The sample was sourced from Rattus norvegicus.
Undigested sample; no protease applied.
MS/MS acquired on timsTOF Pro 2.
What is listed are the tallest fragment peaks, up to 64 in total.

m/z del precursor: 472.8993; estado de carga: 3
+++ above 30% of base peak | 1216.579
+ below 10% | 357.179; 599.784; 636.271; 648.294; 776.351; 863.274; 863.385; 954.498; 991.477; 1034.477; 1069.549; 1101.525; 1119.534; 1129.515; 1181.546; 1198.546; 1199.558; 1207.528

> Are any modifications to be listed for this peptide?
No, none.

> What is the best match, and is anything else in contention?
SLPQKSQRTQDE - almost certain

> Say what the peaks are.
648.294 is y5 | 776.351 is y6 | 863.385 is y7 | 991.477 is y8 | 1101.525 is y9-H2O | 1119.534 is y9 | 1199.558 is y10-NH3 | 1216.579 is y10

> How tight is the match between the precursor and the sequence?
Taking 472.9074 as the calculated m/z, the error equals -17.2 ppm.

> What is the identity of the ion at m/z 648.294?
Peak m/z 648.294 -> y5: the last 5 residues (RTQDE), charge 1+.

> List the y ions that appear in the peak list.
y5, y6, y7, y8, y9 and y10.